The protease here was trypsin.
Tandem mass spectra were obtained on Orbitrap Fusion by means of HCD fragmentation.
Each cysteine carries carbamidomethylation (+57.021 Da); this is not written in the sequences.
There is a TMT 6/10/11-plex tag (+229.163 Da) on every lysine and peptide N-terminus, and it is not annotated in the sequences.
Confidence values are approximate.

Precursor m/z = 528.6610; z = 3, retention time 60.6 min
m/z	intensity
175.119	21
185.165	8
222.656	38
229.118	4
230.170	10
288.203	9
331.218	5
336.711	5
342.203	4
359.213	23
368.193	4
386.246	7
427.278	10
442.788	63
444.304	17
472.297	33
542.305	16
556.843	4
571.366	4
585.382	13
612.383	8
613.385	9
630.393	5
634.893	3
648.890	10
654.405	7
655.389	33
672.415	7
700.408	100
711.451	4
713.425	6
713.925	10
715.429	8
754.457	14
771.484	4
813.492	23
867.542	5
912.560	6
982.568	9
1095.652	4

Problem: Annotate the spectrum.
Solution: y1 at 175.119; y2 at 288.203; y3 at 444.304; y3++ at 222.656; y5 at 672.415; y5++ at 336.711; y6 at 771.484; y6++ at 386.246; y7++ at 442.788; y9++ at 556.843; y10++ at 613.385; b1 at 359.213; b2 at 472.297; b3 at 585.382; b4 at 700.408; b5 at 813.492; b6 at 912.560; b9++ at 648.890; y3-NH3 at 427.278; y4-NH3 at 542.305; y5-H2O at 654.405; y5-NH3 at 655.389; y6-NH3 at 754.457; y7-NH3 at 867.542; y8-NH3 at 982.568; y9-NH3 at 1095.652; a1 at 331.218; int ID at 229.118; int IID at 342.203; cleaved tag at 230.170

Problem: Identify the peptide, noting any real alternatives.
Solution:
- EIIDLVLDRIR [very strong]

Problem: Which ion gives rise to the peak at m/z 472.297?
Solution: It is b2 at m/z 472.297: the first 2 residues (EI), charge 1+.

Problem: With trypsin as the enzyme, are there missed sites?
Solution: The count is 1, after R9.

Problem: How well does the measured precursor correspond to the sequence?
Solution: The error is +0.2 ppm relative to the theoretical m/z of 528.6609.